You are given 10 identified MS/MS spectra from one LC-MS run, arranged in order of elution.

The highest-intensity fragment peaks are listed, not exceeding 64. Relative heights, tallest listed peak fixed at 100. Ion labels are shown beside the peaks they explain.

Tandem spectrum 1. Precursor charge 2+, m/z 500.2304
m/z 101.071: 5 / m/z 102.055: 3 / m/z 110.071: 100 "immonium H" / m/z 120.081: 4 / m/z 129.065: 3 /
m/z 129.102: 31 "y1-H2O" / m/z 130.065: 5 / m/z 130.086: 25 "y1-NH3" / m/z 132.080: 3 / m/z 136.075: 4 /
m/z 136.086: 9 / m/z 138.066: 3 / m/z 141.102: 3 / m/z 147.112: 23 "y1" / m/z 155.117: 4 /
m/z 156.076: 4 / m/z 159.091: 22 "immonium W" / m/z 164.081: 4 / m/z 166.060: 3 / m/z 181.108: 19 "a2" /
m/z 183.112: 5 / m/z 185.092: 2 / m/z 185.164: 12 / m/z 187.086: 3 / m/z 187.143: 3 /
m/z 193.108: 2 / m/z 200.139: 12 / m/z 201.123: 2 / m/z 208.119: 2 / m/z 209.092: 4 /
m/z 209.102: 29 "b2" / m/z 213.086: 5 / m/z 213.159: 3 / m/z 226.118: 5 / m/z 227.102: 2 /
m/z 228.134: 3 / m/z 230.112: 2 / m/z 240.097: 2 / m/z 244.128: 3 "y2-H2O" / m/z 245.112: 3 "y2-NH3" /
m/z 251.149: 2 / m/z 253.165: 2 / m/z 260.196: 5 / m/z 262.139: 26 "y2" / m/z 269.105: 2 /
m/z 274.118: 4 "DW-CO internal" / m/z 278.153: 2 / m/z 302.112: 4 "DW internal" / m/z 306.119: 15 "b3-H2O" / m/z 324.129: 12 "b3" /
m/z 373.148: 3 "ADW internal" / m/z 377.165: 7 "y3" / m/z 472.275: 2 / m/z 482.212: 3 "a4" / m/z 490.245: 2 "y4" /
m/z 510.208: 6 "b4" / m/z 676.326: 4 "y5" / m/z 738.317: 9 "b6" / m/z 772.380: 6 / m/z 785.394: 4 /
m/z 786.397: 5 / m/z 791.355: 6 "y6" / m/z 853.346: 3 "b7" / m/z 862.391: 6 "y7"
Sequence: HADWLDDK
Probability: 0.99
Residues whose order the peaks leave open: none

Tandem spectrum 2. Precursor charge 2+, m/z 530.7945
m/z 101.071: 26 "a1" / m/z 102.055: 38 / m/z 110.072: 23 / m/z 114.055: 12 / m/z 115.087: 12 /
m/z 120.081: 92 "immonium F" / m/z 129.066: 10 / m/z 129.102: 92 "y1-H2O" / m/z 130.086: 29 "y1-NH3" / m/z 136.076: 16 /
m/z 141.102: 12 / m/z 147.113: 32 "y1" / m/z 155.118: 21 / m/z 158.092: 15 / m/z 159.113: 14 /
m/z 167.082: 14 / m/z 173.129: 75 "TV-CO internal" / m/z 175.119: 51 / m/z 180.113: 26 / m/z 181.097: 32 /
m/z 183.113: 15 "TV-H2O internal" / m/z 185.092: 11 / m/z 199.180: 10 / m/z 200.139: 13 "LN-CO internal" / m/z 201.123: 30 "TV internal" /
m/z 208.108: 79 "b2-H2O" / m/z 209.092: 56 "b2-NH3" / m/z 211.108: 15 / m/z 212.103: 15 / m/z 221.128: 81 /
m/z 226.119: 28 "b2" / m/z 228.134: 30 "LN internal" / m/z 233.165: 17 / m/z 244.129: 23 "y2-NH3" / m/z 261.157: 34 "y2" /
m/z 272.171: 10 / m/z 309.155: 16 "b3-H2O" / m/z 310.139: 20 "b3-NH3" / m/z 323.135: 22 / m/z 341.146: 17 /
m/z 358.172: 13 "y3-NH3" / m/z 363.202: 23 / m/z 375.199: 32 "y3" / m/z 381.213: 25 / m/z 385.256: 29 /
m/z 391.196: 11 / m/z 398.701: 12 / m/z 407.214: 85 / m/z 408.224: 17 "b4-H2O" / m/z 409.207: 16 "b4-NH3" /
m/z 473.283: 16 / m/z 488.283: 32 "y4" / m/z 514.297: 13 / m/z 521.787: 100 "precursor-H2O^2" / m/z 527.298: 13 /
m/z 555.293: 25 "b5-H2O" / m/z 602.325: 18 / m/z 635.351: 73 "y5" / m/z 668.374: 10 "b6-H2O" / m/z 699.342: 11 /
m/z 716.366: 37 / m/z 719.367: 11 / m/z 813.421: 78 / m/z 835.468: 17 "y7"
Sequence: QPTVFLNNK
Probability: 0.99
Residues whose order the peaks leave open: Q1-P2, T3-V4

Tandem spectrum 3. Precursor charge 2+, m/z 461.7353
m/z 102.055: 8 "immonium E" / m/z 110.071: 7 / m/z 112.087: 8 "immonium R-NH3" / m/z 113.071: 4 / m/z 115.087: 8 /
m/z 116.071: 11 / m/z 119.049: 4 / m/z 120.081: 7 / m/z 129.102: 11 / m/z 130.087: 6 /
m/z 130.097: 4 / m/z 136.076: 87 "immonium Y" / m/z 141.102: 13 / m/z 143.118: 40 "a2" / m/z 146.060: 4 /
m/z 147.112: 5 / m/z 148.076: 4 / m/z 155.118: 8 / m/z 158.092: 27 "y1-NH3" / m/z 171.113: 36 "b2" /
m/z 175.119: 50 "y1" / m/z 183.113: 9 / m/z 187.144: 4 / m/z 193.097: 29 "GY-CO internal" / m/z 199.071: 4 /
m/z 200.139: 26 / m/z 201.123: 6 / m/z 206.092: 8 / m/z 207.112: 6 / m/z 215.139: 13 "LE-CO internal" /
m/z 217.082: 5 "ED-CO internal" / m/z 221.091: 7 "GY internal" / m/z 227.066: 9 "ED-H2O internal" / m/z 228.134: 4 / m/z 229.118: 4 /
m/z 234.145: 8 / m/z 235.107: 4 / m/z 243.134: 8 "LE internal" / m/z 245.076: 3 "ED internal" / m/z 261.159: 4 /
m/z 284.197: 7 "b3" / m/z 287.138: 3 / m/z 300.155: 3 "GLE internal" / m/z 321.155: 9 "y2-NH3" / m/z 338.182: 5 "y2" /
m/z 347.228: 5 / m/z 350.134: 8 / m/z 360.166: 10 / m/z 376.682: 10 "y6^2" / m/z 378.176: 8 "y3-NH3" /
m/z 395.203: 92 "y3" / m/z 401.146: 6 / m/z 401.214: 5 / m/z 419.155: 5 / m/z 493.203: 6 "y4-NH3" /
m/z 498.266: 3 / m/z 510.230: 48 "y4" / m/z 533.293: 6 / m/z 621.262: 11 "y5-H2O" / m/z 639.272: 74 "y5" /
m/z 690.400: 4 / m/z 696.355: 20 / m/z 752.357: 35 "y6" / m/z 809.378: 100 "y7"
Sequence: LGLEDGYR
Probability: 0.99
Residues whose order the peaks leave open: none

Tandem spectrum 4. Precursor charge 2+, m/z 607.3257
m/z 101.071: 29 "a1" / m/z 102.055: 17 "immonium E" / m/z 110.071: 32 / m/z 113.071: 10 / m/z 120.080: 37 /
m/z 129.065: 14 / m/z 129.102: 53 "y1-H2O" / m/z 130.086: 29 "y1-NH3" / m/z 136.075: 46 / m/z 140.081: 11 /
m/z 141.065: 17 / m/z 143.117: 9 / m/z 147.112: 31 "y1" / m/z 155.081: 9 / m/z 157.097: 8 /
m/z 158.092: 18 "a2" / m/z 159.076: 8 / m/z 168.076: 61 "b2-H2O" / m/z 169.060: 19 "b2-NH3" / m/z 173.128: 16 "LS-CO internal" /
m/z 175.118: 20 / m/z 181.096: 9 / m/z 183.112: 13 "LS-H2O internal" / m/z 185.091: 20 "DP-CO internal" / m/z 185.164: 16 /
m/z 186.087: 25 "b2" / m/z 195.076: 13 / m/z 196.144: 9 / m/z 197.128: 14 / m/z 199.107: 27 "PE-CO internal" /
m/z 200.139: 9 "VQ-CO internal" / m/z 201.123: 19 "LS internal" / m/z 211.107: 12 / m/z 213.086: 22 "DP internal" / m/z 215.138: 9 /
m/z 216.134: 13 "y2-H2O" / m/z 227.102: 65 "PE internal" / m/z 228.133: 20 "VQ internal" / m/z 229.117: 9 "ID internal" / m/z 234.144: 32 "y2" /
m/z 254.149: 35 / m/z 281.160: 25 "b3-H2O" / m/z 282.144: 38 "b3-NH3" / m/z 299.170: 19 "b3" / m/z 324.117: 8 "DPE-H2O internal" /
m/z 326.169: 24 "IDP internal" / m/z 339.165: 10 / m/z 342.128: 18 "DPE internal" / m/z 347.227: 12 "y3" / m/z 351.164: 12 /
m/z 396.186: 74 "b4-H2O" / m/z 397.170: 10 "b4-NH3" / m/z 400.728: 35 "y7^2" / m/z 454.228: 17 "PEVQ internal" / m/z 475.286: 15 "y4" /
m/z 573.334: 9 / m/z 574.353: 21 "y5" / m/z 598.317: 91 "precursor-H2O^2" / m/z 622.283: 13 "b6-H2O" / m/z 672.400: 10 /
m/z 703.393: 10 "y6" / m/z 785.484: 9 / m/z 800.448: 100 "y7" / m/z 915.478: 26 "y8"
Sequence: QGIDPEVQLSK
Probability: 0.99
Residues whose order the peaks leave open: Q1-G2

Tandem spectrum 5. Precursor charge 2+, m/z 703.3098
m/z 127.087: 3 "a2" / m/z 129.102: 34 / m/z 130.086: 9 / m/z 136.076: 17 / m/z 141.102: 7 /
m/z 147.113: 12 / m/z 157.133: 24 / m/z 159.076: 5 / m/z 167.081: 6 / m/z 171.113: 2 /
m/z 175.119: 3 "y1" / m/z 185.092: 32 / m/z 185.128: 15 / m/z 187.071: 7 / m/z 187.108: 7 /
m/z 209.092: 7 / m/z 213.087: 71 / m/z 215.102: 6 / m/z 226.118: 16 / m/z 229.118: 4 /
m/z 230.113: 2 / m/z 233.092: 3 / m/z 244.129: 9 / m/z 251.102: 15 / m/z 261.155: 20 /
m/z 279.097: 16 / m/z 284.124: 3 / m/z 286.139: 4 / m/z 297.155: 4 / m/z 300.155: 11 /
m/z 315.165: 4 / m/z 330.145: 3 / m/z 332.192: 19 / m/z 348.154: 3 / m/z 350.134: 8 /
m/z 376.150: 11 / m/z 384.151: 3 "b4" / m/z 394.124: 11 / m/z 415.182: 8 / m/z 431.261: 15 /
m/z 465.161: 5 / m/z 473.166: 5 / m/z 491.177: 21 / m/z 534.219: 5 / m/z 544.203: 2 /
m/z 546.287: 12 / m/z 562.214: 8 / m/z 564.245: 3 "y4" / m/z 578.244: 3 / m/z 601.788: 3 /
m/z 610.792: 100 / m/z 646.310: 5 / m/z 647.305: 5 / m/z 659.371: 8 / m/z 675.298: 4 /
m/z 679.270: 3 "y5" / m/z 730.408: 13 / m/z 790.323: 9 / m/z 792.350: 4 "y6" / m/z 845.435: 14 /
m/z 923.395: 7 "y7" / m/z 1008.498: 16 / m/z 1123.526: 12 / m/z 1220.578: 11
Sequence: GPNDVMLDEMER
Probability: 0.90
Residues whose order the peaks leave open: G1-D4, E9-E11
Likely also present: LAPDYDALDVANK (2+), giving y1 147.113, b2 185.128, y2 261.155, y3 332.192, y4 431.261, y5 546.287, y6 659.371, b6 675.298, y7 730.408, y8 845.435, y9 1008.498, y10 1123.526, y11 1220.578

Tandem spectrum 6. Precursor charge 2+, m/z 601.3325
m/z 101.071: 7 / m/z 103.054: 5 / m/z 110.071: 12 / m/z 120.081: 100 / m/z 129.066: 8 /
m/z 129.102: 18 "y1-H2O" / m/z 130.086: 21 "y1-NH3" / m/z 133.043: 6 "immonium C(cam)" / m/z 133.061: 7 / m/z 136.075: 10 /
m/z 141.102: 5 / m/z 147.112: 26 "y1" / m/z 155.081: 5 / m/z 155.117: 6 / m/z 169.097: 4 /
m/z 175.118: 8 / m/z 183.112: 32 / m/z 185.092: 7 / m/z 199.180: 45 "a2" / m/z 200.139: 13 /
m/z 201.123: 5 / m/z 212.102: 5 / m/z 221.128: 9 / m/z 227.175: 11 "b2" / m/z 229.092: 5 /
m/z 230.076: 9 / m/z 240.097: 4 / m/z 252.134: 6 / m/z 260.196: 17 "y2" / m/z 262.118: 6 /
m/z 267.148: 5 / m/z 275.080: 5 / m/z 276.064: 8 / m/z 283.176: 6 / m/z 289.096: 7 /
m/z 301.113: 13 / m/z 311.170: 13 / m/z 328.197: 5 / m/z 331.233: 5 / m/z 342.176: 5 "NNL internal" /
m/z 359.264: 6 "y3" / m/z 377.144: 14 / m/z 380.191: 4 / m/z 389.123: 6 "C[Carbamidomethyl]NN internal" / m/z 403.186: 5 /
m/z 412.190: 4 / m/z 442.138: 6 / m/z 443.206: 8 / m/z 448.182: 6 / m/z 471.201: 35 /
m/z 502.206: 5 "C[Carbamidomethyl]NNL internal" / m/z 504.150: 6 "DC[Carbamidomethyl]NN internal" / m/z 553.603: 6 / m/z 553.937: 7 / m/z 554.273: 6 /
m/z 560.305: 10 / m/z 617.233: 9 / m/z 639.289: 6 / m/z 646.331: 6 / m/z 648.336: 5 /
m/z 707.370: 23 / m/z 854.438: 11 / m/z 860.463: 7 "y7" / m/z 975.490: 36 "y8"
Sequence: LLDC[Carbamidomethyl]NNLVLK
Probability: 0.99
Residues whose order the peaks leave open: C4-L7

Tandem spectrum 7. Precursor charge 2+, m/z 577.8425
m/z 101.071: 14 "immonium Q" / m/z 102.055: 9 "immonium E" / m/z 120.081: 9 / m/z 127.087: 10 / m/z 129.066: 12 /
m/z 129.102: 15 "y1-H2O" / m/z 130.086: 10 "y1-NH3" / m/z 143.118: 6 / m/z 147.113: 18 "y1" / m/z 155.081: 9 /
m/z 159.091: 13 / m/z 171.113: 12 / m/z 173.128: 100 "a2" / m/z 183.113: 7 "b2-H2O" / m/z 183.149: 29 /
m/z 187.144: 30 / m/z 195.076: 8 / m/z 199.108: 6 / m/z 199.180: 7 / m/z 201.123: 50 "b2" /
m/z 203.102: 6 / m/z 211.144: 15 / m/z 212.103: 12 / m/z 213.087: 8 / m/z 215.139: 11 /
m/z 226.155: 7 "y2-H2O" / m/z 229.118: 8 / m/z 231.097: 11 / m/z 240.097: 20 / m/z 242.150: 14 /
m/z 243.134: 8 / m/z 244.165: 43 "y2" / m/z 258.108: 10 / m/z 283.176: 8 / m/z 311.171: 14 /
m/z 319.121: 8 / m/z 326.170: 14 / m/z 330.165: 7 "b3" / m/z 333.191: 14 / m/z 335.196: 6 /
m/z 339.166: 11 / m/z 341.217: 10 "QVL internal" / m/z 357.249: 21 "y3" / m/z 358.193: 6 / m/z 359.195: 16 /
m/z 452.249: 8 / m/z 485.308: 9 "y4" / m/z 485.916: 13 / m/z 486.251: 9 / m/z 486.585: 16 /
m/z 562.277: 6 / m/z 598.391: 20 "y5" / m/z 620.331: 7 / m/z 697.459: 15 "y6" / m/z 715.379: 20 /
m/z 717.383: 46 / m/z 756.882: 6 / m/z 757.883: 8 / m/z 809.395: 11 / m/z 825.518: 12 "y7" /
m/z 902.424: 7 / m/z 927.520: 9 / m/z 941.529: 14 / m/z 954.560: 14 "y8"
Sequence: SLEQVLQLPK
Probability: 0.99
Residues whose order the peaks leave open: S1-L2

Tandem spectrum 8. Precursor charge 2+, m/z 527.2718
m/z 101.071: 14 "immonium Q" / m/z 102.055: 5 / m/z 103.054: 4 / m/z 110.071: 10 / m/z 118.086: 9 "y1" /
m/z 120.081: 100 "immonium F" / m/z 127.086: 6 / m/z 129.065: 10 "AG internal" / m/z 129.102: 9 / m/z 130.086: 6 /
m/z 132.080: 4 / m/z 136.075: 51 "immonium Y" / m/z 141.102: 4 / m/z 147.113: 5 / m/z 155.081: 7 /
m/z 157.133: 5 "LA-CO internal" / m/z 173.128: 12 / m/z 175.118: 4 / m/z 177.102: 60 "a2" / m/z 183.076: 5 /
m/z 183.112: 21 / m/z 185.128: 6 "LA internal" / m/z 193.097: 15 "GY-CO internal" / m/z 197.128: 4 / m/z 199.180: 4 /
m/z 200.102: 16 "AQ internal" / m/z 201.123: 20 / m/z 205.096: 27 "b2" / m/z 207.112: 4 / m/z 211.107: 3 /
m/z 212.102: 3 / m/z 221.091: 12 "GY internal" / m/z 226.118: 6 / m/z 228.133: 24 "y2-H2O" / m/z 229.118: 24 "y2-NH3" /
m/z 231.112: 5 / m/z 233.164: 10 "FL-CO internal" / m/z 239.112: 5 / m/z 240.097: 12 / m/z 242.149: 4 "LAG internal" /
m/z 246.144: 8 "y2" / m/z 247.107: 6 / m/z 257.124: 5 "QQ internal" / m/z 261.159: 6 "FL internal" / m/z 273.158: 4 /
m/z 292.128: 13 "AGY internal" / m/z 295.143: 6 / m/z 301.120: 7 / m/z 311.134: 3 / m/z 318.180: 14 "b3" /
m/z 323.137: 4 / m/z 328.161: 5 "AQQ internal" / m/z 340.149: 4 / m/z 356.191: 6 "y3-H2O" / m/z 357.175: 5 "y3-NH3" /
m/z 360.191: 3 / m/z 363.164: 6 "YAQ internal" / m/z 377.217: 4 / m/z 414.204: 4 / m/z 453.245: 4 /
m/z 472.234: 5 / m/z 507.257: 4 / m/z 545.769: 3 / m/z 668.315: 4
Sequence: GFLAGYAQQV
Probability: 0.90
Residues whose order the peaks leave open: G1-F2, A4-Q8

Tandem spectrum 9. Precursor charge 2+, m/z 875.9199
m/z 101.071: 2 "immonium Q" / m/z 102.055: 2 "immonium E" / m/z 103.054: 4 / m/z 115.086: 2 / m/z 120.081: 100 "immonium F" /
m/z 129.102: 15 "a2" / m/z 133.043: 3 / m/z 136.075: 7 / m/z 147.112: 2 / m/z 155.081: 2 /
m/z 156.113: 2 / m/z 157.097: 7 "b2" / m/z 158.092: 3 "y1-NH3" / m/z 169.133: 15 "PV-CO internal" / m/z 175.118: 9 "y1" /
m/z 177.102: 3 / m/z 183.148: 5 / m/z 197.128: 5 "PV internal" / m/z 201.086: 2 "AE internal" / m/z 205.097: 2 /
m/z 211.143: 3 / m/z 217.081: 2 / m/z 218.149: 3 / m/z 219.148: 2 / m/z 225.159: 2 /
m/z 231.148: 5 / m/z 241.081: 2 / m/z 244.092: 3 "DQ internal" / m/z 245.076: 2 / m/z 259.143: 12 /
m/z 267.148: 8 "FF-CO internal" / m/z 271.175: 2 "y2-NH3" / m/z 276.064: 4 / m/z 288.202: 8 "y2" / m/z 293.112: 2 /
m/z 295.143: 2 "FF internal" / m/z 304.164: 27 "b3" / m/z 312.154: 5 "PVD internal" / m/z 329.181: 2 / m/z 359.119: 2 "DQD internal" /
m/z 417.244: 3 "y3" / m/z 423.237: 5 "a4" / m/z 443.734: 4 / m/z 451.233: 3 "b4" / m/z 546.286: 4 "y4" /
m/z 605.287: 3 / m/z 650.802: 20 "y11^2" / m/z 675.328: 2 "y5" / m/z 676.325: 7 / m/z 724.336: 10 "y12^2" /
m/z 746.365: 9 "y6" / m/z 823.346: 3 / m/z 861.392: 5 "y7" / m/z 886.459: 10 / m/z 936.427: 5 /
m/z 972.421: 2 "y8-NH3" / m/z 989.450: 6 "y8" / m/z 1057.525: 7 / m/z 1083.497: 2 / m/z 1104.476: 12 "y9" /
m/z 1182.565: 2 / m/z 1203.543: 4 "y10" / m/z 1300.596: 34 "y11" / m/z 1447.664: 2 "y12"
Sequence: GVFFPVDQDAEEELR
Probability: 0.99
Residues whose order the peaks leave open: G1-V2
Likely also present: TGKDEEYIFVC[Carbamidomethyl]DIGNPLAGNSEAK (3+), giving y1 147.112, y2 218.149, y6 605.287, y7 676.325, b7 823.346, y9 886.459, b8 936.427, y11 1057.525, b9 1083.497, b10 1182.565

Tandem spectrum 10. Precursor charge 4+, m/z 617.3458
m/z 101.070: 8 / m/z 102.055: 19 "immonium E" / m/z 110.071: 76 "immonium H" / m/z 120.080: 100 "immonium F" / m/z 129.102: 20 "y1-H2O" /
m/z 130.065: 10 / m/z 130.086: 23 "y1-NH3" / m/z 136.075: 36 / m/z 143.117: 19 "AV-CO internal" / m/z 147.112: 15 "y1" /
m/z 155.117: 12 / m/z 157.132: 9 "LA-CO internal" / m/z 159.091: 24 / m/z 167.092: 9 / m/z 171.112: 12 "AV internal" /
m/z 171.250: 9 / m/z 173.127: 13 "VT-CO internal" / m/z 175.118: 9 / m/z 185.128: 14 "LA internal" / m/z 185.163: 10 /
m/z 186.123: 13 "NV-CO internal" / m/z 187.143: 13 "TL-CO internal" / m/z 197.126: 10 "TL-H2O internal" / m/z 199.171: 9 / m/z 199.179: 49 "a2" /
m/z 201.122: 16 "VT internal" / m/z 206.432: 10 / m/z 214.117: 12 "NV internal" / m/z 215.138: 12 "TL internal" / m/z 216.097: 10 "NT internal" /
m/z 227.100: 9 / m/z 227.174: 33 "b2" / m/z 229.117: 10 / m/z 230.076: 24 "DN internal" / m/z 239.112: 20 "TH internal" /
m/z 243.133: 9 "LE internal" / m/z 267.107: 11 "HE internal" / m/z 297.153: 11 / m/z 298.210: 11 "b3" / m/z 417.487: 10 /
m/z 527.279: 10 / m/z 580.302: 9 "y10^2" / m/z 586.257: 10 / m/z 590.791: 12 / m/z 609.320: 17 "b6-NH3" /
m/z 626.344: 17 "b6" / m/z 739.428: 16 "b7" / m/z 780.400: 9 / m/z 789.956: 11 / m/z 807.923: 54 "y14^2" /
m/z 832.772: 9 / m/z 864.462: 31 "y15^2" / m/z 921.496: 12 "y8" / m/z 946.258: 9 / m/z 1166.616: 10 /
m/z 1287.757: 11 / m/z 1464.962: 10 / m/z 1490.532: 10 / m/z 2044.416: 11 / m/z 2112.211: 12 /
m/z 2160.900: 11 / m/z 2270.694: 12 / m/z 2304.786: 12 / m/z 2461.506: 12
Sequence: ILAVDNIILENVTHEFAVNTLK
Probability: 0.90
Residues whose order the peaks leave open: V4-N6, L9-V12, T13-H14, E15-L21

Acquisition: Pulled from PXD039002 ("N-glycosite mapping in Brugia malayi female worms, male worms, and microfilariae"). The sample was obtained from Brugia malayi. Sample conditions: material: microfilariae; time: microfilariae; treatment: PNGase F deglycosylation in 18O water; extract: total tryptic peptides (no enrichment). Proteins were subjected to digestion with trypsin. Peptides were fragmented with HCD and the spectra were recorded on Q Exactive.